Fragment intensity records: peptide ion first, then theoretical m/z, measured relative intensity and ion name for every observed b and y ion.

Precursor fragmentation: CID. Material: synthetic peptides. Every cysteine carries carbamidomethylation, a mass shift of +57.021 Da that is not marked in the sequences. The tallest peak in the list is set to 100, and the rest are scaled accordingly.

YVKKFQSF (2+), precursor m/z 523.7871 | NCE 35
166.086 / 6 = y_1
253.118 / 15 = y_2
263.139 / 21 = b_2
381.177 / 2 = y_3
391.234 / 4 = b_3
392.721 / 26 = y_6++
397.732 / 2 = b_6++
441.248 / 10 = b_7++
442.255 / 27 = y_7++
528.245 / 2 = y_4
656.340 / 32 = y_5
666.397 / 6 = b_5
784.435 / 100 = y_6
794.456 / 15 = b_6
881.488 / 3 = b_7
883.504 / 5 = y_7

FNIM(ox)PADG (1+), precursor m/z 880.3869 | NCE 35
262.103 / 4 = y_3
359.156 / 16 = y_4
375.203 / 18 = b_3
506.192 / 16 = y_5
522.238 / 100 = b_4
619.276 / 14 = y_6
690.328 / 20 = b_6
733.319 / 2 = y_7
805.355 / 77 = b_7

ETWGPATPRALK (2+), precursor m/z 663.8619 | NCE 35
427.266 / 19 = y_8++
455.777 / 58 = y_9++
474.198 / 8 = b_4
548.817 / 100 = y_10++
584.388 / 96 = y_5
590.809 / 8 = b_11++
599.341 / 42 = y_11++
642.288 / 8 = b_6
685.436 / 31 = y_6
743.336 / 8 = b_7
756.473 / 8 = y_7
853.525 / 96 = y_8
910.547 / 73 = y_9
1096.626 / 8 = y_10
1180.611 / 19 = b_11

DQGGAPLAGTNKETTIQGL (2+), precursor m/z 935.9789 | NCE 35
301.114 / 2 = b_3
317.182 / 23 = y_3
358.136 / 1 = b_4
429.173 / 17 = b_5
430.266 / 11 = y_4
526.226 / 1 = b_6
531.314 / 7 = y_5
632.361 / 6 = y_6
639.310 / 16 = b_7
710.347 / 28 = b_8
721.896 / 42 = y_14++
757.415 / 11 = y_15++
761.404 / 8 = y_7
767.368 / 10 = b_9
777.892 / 22 = b_16++
785.925 / 8 = y_16++
814.436 / 32 = y_17++
841.921 / 99 = b_17++
868.416 / 8 = b_10
870.432 / 52 = b_18++
878.465 / 20 = y_18++
889.499 / 9 = y_8
982.459 / 6 = b_11
1003.542 / 13 = y_9
1104.589 / 6 = y_10
1110.554 / 7 = b_12
1161.611 / 55 = y_11
1232.648 / 32 = y_12
1239.596 / 21 = b_13
1340.644 / 28 = b_14
1345.732 / 1 = y_13
1441.692 / 29 = b_15
1442.785 / 80 = y_14
1513.822 / 2 = y_15
1554.776 / 100 = b_16
1627.865 / 2 = y_17

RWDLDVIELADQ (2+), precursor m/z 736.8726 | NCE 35
262.103 / 13 = y_2
333.140 / 12 = y_3
343.188 / 2 = b_2
446.225 / 14 = y_4
458.215 / 3 = b_3
514.264 / 15 = b_8++
571.299 / 59 = b_4
575.267 / 26 = y_5
606.325 / 100 = b_10++
663.838 / 80 = b_11++
686.326 / 18 = b_5
688.351 / 25 = y_6
785.394 / 36 = b_6
787.420 / 4 = y_7
898.478 / 75 = b_7
902.447 / 2 = y_8
1015.531 / 2 = y_9
1027.521 / 59 = b_8
1140.605 / 56 = b_9
1211.642 / 59 = b_10
1326.669 / 21 = b_11

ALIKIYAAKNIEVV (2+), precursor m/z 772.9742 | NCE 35
298.213 / 4 = b_3
346.197 / 2 = y_3
426.307 / 8 = b_4
459.281 / 1 = y_4
486.816 / 1 = b_9++
503.782 / 2 = y_9++
539.392 / 25 = b_5
543.837 / 3 = b_10++
573.324 / 5 = y_5
600.379 / 10 = b_11++
624.372 / 10 = y_11++
664.900 / 51 = b_12++
680.914 / 6 = y_12++
701.419 / 16 = y_6
702.455 / 32 = b_6
714.435 / 100 = b_13++
737.456 / 7 = y_13++
843.493 / 12 = y_8
844.529 / 50 = b_8
972.624 / 12 = b_9
1006.557 / 30 = y_9
1086.667 / 4 = b_10
1119.641 / 14 = y_10
1199.751 / 16 = b_11
1247.736 / 3 = y_11
1328.794 / 10 = b_12

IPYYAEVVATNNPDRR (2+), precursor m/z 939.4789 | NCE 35
331.220 / 73 = y_2
374.207 / 5 = b_3
537.271 / 5 = b_4
543.300 / 5 = y_4
571.307 / 15 = y_10++
608.308 / 8 = b_5
635.829 / 5 = y_11++
657.343 / 5 = y_5
671.347 / 10 = y_12++
737.350 / 25 = b_6
752.879 / 25 = y_13++
771.386 / 5 = y_6
834.410 / 88 = y_14++
836.419 / 32 = b_7
852.423 / 18 = b_15++
872.433 / 25 = y_7
882.937 / 100 = y_15++
1006.524 / 15 = b_9
1042.539 / 12 = y_9
1107.572 / 8 = b_10
1141.607 / 18 = y_10
1221.615 / 8 = b_11
1270.650 / 5 = y_11
1335.658 / 20 = b_12
1341.687 / 5 = y_12
1504.750 / 2 = y_13
1547.738 / 50 = b_14
1703.839 / 40 = b_15

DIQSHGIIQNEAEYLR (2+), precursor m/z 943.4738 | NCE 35
288.203 / 1 = y_2
357.177 / 2 = b_3
444.209 / 1 = b_4
451.266 / 9 = y_3
553.783 / 9 = b_10++
580.309 / 5 = y_4
581.268 / 7 = b_5
638.289 / 15 = b_6
651.346 / 14 = y_5
721.873 / 27 = y_12++
751.373 / 30 = b_7
765.389 / 20 = y_13++
780.389 / 6 = y_6
829.418 / 8 = y_14++
864.457 / 22 = b_8
885.960 / 33 = y_15++
894.432 / 22 = y_7
992.516 / 12 = b_9
1022.490 / 37 = y_8
1106.559 / 4 = b_10
1135.574 / 73 = y_9
1235.601 / 11 = b_11
1248.658 / 20 = y_10
1305.680 / 100 = y_11
1306.639 / 7 = b_12
1435.681 / 13 = b_13
1442.739 / 14 = y_12
1529.771 / 13 = y_13
1598.745 / 4 = b_14
1657.829 / 1 = y_14
1711.829 / 6 = b_15

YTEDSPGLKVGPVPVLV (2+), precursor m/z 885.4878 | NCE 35
394.161 / 1 = b_3
427.292 / 43 = y_4
509.188 / 6 = b_4
587.882 / 2 = y_12++
596.220 / 14 = b_5
623.413 / 4 = y_6
631.398 / 1 = y_13++
672.346 / 3 = b_13++
680.434 / 15 = y_7
693.273 / 2 = b_6
720.872 / 3 = b_14++
750.294 / 3 = b_7
753.432 / 3 = y_15++
770.406 / 49 = b_15++
779.503 / 12 = y_8
803.956 / 2 = y_16++
826.948 / 55 = b_16++
863.378 / 16 = b_8
907.598 / 27 = y_9
991.473 / 8 = b_9
1020.682 / 3 = y_10
1077.703 / 5 = y_11
1090.542 / 25 = b_10
1147.563 / 8 = b_11
1174.756 / 68 = y_12
1261.788 / 11 = y_13
1343.684 / 100 = b_13
1376.815 / 4 = y_14
1539.805 / 4 = b_15

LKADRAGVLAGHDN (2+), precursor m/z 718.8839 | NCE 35
242.186 / 2 = b_2
248.088 / 1 = y_2
385.147 / 6 = y_3
428.250 / 8 = b_4
442.168 / 12 = y_4
505.262 / 3 = y_10++
513.205 / 17 = y_5
562.776 / 2 = y_11++
584.352 / 5 = b_5
595.344 / 48 = b_12++
598.294 / 16 = y_12++
626.289 / 18 = y_6
652.857 / 100 = b_13++
655.389 / 7 = b_6
662.342 / 32 = y_13++
712.410 / 3 = b_7
725.358 / 1 = y_7
782.379 / 6 = y_8
811.478 / 24 = b_8
853.416 / 4 = y_9
924.562 / 29 = b_9
995.600 / 39 = b_10
1009.517 / 12 = y_10
1052.621 / 20 = b_11
1124.544 / 5 = y_11
1189.680 / 1 = b_12
1195.581 / 9 = y_12

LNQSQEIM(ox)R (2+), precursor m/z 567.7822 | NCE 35
175.119 / 8 = y_1
228.134 / 20 = b_2
322.154 / 29 = y_2
356.193 / 19 = b_3
435.238 / 35 = y_3
443.225 / 11 = b_4
454.219 / 34 = y_7++
511.240 / 35 = y_8++
692.340 / 46 = y_5
700.326 / 10 = b_6
779.372 / 100 = y_6
813.410 / 9 = b_7
907.430 / 61 = y_7
960.445 / 11 = b_8
1021.473 / 3 = y_8

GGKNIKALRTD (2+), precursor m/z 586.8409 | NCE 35
235.092 / 1 = y_2
243.145 / 8 = b_3
352.208 / 4 = y_6++
357.188 / 20 = b_4
391.194 / 24 = y_3
465.772 / 32 = y_8++
470.272 / 91 = b_5
504.278 / 31 = y_4
520.322 / 30 = b_10++
529.819 / 59 = y_9++
558.330 / 8 = y_10++
575.315 / 57 = y_5
598.367 / 6 = b_6
669.404 / 10 = b_7
703.410 / 100 = y_6
782.488 / 12 = b_8
816.494 / 45 = y_7
930.537 / 42 = y_8
938.589 / 2 = b_9

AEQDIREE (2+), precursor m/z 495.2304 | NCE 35
148.060 / 3 = y_1
201.087 / 35 = b_2
277.103 / 9 = y_2
329.146 / 16 = b_3
357.182 / 2 = b_6++
395.190 / 100 = y_6++
421.704 / 8 = b_7++
433.204 / 69 = y_3
444.173 / 18 = b_4
459.712 / 8 = y_7++
546.288 / 25 = y_4
557.257 / 30 = b_5
661.315 / 55 = y_5
713.358 / 30 = b_6
789.374 / 81 = y_6
842.400 / 14 = b_7

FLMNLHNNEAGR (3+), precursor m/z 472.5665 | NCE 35
261.160 / 9 = b_2
303.178 / 2 = y_3
399.186 / 2 = y_7++
455.728 / 2 = y_8++
512.750 / 5 = y_9++
557.261 / 2 = b_9++
578.270 / 100 = y_10++
634.812 / 6 = y_11++